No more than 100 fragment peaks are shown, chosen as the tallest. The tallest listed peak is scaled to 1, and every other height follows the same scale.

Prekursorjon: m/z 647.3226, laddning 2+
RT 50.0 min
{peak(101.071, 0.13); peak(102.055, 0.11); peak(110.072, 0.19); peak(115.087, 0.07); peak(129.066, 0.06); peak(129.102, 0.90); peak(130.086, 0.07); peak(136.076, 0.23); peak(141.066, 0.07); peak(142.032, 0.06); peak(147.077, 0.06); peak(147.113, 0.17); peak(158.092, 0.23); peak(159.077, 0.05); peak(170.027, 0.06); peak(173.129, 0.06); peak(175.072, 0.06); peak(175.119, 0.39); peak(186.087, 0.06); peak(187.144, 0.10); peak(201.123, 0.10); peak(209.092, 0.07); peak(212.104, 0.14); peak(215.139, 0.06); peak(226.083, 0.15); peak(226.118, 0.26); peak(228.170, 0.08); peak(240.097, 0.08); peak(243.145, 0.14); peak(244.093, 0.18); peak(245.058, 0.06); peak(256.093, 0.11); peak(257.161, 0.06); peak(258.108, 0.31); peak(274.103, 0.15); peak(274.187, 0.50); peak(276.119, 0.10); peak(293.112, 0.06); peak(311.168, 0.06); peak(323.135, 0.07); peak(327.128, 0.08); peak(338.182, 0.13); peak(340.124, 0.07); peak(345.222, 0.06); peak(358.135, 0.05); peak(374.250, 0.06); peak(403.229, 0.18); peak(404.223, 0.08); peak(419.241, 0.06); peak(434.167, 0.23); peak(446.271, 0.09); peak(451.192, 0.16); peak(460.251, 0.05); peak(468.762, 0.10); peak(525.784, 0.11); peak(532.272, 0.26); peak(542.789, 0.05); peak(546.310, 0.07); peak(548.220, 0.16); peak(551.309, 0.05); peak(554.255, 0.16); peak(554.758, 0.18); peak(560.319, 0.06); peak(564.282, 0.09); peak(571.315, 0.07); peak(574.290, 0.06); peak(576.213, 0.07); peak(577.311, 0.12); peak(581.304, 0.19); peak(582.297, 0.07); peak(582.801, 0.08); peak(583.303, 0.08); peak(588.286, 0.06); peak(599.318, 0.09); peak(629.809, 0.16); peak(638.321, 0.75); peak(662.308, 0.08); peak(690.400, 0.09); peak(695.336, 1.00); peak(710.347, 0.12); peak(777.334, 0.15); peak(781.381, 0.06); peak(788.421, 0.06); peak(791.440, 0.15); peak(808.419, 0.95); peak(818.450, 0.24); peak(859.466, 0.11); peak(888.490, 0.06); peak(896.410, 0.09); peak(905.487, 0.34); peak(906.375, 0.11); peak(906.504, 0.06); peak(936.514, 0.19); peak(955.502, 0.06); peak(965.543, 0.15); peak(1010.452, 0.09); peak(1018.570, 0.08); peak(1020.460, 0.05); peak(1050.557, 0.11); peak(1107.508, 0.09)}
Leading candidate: ENNKLYEEVR
ID confidence: confident, 99%
Modified residues: none
Error: -4.2 ppm
Intensity explained: 44%
Backbone bonds with an ion: 9 of 9
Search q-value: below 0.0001
Protein: Activating signal cointegrator 1 complex subunit 3 (ASCC3, Q8N3C0)
Residues the ladder does not order: none
Fragment annotation:
y1: 175.119
y2: 274.187
y3: 403.229
y4: 532.272
y5: 695.336
y6: 808.419
y7: 936.514
y7²⁺: 468.762
y8: 1050.557
y8²⁺: 525.784
y9²⁺: 582.801
b2: 244.093
b3: 358.135
b5: 599.318
b8: 1020.460
y1-NH3: 158.092
y2-NH3: 257.161
y7-NH3²⁺: 460.251
y9-NH3²⁺: 574.290
b2-H2O: 226.083
b3-H2O: 340.124
b5-H2O: 581.304
a1: 102.055
precursor-H2O²⁺: 638.321
int. NK: 243.145
int. YE: 293.112
imm Y: 136.076
y9²⁺ 13C: 583.303

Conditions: Organisms in this study: Homo sapiens and Mus musculus. Peptides were generated by digestion with trypsin. Instrument used: Q Exactive.